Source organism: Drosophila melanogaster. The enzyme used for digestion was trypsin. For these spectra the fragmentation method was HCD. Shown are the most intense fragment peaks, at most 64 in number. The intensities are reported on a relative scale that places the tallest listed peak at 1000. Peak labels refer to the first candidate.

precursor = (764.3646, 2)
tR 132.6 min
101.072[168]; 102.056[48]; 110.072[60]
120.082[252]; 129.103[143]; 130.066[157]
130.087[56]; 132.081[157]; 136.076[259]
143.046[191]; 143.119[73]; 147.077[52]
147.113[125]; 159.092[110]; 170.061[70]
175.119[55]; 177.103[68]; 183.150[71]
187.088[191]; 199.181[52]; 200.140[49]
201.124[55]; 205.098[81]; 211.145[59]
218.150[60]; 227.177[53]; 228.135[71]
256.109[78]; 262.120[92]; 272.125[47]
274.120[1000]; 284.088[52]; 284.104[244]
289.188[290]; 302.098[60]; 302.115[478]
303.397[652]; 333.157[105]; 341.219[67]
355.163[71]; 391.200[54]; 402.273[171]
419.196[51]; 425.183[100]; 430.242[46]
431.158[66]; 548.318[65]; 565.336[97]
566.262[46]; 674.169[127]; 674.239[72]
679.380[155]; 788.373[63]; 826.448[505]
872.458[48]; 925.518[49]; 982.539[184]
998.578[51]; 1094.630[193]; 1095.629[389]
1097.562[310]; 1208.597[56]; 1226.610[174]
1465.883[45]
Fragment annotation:
147.113 → y(1)
218.150 → y(2)
289.188 → y(3)
402.273 → y(4)
565.336 → y(5)
679.380 → y(6)
826.448 → y(7)
925.518 → y(8)
982.539 → y(9)
1097.562 → y(10)
1226.610 → y(11)
302.115 → b(2)
431.158 → b(3)
129.103 → y(1)-H2O
130.087 → y(1)-NH3
200.140 → y(2)-H2O
201.124 → y(2)-NH3
1208.597 → y(11)-H2O
284.104 → b(2)-H2O
274.120 → a(2)
262.120 → internal FN
272.125 → internal DGV
284.088 → internal EDG-H2O
302.098 → internal EDG
391.200 → internal NYI
419.196 → internal DGVF
425.183 → internal FNY
102.056 → immonium E
120.082 → immonium F
136.076 → immonium Y
159.092 → immonium W
Potential peptides: {"DWEDGVFNYIAAK": "firm, 99%"}
PTMs: none
Formula: C71H98N16O22
Precursor error: +6.9 ppm
Precursor neutral mass: 1526.715 Da
Peptide ends: one end was not made by the enzyme